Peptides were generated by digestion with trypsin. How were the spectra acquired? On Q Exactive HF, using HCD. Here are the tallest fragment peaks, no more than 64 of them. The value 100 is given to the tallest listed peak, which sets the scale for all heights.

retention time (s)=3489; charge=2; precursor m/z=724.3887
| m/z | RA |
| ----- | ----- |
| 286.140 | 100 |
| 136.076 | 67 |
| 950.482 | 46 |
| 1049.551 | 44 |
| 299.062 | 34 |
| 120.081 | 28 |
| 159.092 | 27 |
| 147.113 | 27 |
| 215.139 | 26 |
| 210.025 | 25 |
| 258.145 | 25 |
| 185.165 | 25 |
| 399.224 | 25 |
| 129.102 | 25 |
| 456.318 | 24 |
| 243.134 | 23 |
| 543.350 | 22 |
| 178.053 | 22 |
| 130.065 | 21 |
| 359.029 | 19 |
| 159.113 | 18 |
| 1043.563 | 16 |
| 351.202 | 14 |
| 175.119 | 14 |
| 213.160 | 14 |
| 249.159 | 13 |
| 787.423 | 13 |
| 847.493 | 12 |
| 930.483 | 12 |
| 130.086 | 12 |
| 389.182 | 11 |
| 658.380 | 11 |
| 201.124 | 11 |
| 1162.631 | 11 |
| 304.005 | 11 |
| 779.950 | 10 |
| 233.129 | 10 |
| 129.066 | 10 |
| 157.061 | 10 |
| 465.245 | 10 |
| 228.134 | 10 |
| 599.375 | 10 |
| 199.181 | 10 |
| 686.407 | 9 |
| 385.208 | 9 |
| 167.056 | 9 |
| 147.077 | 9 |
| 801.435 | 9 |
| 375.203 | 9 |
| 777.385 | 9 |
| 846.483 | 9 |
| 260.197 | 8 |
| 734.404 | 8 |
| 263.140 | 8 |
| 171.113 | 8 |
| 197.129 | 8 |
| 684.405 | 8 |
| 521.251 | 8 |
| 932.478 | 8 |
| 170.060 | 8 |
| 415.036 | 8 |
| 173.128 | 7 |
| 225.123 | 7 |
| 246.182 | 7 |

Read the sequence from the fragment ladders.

The precursor at m/z 724.3887, charge 2+, has a neutral mass of 1446.763 Da.

Here is the y series, read from the C-terminus and starting from water plus a proton (19.018):
y1 147.113: +128.095 = K
y2 246.182: +99.069 = V
y4 456.318: +210.136 = a gap (could be L/I + P, in either order)
y5 543.350: +87.032 = S
y6 658.380: +115.030 = D
y7 787.423: +129.043 = E
y8 950.482: +163.059 = Y
y9 1049.551: +99.069 = V
y10 1162.631: +113.080 = L/I
From the final y ion to the full peptide (MH+): 285.14 = a gap (could be E + R, or V + W, in either order)

b series, N-terminal end first, starting from the mass of a proton (1.007):
b(n) 286.140: +285.133 = a gap (could be E + R, or V + W, in either order)
b(n) 399.224: +113.084 = L/I

These singly charged ions give only part of the sequence: {285.133}LVYEDS{210.136}VK. Any L could be I.

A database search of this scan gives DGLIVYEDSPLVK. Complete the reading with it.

DGL weighs 285.132, for the gap of 285.133.
PL weighs 210.137, for the gap of 210.136.
Calculated mass 1446.761 Da; observed 1446.763 Da.

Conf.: 99%
Fragment annotation: y1-H2O (129.102) | y1-NH3 (130.086) | immonium Y (136.076) | y1 (147.113) | internal GL (171.113) | internal IV-CO (185.165) | internal IV (213.160) | y2 (246.182) | a3 (258.145) | internal VY (263.140) | b3 (286.140) | y7-H2O^2 (385.208) | b4 (399.224) | y4 (456.318) | y5 (543.350) | y6 (658.380) | y7 (787.423) | y8-H2O (932.478) | y8 (950.482) | y9 (1049.551) | y10 (1162.631)